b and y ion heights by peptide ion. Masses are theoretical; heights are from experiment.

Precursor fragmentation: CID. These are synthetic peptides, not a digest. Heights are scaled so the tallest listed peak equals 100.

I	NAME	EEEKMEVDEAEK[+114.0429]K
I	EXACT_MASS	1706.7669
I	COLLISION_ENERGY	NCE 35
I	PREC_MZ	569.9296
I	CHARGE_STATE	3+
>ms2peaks
  195.129 (4) y2^2
  258.619 (2) b4^2
  259.092 (3) b2
  295.169 (12) y4^2
  359.690 (13) y5^2
  389.251 (58) y2
  417.204 (43) y6^2
  438.194 (4) b7^2
  466.738 (29) y7^2
  495.708 (3) b8^2
  518.293 (78) y3
  531.259 (3) y8^2
  589.330 (100) y4
  595.748 (8) b10^2
  596.779 (11) y9^2
  647.271 (1) b5
  660.827 (33) y10^2
  718.373 (39) y5
  725.348 (33) y11^2
  776.313 (7) b6
  781.338 (7) b12^2
  833.400 (42) y6
  875.382 (5) b7
  932.468 (5) y7
  990.408 (3) b8
$$$$

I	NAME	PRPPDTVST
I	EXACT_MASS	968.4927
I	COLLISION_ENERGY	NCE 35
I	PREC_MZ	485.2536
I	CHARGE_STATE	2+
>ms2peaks
  207.098 (25) y2
  254.161 (37) b2
  332.674 (17) b6^2
  382.208 (27) b7^2
  407.214 (6) y4
  425.725 (100) b8^2
  563.294 (27) b5
  664.341 (12) b6
  716.346 (40) y7
  763.410 (81) b7
  850.442 (10) b8
$$$$

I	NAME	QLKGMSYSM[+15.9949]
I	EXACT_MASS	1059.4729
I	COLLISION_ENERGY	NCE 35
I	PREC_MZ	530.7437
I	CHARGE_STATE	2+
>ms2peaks
  166.053 (35) y1
  214.137 (7) b4^2
  242.150 (8) b2
  253.085 (77) y2
  279.657 (1) b5^2
  370.245 (4) b3
  410.172 (9) y7^2
  416.149 (42) y3
  427.266 (3) b4
  448.221 (19) b8^2
  466.714 (9) y8^2
  503.181 (100) y4
  558.307 (19) b5
  634.221 (4) y5
  645.339 (11) b6
  691.243 (19) y6
  808.402 (31) b7
  819.338 (35) y7
  895.434 (42) b8
  932.422 (3) y8
$$$$

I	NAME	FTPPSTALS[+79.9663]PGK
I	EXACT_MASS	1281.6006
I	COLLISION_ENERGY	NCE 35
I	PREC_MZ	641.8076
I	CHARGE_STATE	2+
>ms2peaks
  249.123 (2) b2
  301.187 (1) y3
  469.223 (12) y9^2
  517.750 (100) y10^2
  937.439 (1) y9
  1034.492 (6) y10
$$$$

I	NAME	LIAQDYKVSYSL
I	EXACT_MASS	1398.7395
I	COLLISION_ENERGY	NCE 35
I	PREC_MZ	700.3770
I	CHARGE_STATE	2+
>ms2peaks
  219.134 (17) y2
  227.175 (17) b2
  298.213 (11) b3
  348.700 (6) y6^2
  382.197 (17) y3
  416.732 (14) b7^2
  426.271 (17) b4
  430.232 (6) y7^2
  466.266 (6) b8^2
  469.229 (15) y4
  487.745 (11) y8^2
  509.782 (10) b9^2
  541.298 (35) b5
  551.774 (11) y9^2
  568.298 (31) y5
  587.293 (83) y10^2
  591.314 (32) b10^2
  634.830 (100) b11^2
  643.835 (45) y11^2
  704.361 (13) b6
  832.456 (31) b7
  859.456 (55) y7
  931.525 (58) b8
  974.483 (52) y8
  1018.557 (37) b9
  1102.542 (25) y9
  1173.579 (75) y10
  1181.620 (59) b10
  1268.652 (4) b11
  1286.663 (4) y11
$$$$

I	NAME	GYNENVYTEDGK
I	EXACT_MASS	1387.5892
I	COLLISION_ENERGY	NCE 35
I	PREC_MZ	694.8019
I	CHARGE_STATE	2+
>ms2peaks
  204.134 (2) y2
  221.092 (2) b2
  319.161 (10) y3
  335.135 (4) b3
  406.195 (5) y7^2
  448.204 (14) y4
  464.178 (8) b4
  527.738 (11) y9^2
  549.251 (43) y5
  578.221 (7) b5
  584.759 (46) y10^2
  666.291 (2) y11^2
  677.289 (60) b6
  712.315 (100) y6
  811.383 (26) y7
  840.352 (13) b7
  925.426 (37) y8
  941.400 (6) b8
  1054.469 (18) y9
  1070.443 (8) b9
  1168.512 (16) y10
  1185.469 (9) b10
  1242.491 (1) b11
$$$$

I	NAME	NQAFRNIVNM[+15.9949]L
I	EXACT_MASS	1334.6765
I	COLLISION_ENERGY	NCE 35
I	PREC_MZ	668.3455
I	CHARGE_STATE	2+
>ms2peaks
  243.109 (5) b2
  279.137 (9) y2
  314.146 (2) b3
  366.183 (1) b6^2
  393.180 (29) y3
  422.725 (2) b7^2
  438.242 (3) y7^2
  461.214 (2) b4
  472.259 (2) b8^2
  492.249 (19) y4
  511.776 (3) y8^2
  529.281 (16) b9^2
  547.295 (4) y9^2
  602.798 (100) b10^2
  605.333 (5) y5
  611.324 (23) y10^2
  617.315 (12) b5
  719.376 (6) y6
  731.358 (6) b6
  844.442 (36) b7
  875.477 (5) y7
  943.511 (68) b8
  1022.545 (9) y8
  1057.554 (17) b9
  1093.582 (5) y9
  1204.589 (1) b10
$$$$

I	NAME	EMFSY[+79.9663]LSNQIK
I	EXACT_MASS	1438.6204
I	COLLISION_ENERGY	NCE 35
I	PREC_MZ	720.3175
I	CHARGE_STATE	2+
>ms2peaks
  260.197 (6) y2
  261.090 (4) b2
  388.255 (4) y3
  408.159 (3) b3
  495.191 (1) b4
  502.298 (18) y4
  516.742 (19) y8^2
  589.330 (38) y5
  655.796 (2) y10^2
  702.414 (100) y6
  738.220 (2) b5
  851.305 (7) b6
  938.337 (5) b7
  945.444 (22) y7
  1032.476 (34) y8
  1179.545 (15) y9
  1180.438 (7) b9
  1293.522 (6) b10
$$$$